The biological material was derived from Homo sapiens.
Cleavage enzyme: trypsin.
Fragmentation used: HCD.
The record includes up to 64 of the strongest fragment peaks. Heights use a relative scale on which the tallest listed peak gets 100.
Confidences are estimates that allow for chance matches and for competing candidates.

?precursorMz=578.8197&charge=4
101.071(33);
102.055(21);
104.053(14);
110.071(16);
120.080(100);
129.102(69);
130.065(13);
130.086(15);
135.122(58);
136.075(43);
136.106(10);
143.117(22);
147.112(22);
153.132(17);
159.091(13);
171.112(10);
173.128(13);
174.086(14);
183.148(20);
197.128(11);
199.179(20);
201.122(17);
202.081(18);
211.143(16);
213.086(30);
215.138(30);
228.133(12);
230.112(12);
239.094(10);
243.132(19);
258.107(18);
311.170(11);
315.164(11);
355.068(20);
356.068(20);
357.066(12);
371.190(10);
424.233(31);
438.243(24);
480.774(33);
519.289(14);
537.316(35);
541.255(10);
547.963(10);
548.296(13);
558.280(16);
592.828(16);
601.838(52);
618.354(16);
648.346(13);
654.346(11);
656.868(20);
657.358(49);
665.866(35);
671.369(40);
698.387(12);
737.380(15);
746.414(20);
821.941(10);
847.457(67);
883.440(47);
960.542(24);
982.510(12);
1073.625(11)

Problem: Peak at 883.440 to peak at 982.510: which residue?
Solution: Measured gap 99.070 versus residue mass 99.068: a match to valine (V).

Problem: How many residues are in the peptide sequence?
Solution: The peptide has 20 residues.

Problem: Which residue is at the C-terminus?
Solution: Lysine, i.e. K.

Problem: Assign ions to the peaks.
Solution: y1 147.112, y4 519.289, y5 618.354, y6 746.414, y7 847.457, y7^2 424.233, y8 960.542, y8^2 480.774, y9 1073.625, y9^2 537.316, y10^2 601.838, y11^2 665.866, y14^3 547.963, b2 202.081, b3 315.164, b5 558.280, b6 671.369, b8 883.440, b9 982.510, y1-H2O 129.102, y1-NH3 130.086, y10-H2O^2 592.828, y11-NH3^2 657.358, b5-NH3 541.255, b6-NH3 654.346, a2 174.086, internal-SL-CO 173.128, internal-LP-CO 183.148, internal-IT-H2O 197.128, internal-SL 201.122, internal-LP 211.143, internal-PD 213.086, internal-IT 215.138, internal-VQ 228.133, internal-TQ 230.112, internal-EL 243.132, internal-QE 258.107, internal-QEL 371.190, immonium Q 101.071, immonium E 102.055, y14^3 isotope 548.296

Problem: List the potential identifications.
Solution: NSLKDLPDVQELITQVRSEK (0.99)

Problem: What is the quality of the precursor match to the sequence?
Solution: The deviation from the calculated m/z of 578.8169 is +4.9 ppm.

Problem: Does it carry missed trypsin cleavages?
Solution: Yes; the enzyme missed 2, after K4 and R17.

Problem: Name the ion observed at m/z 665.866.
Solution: That peak, m/z 665.866, is y11^2: the last 11 residues (QELITQVRSEK), charge 2+.

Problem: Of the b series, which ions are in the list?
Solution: b2, b3, b5, b6, b8 and b9.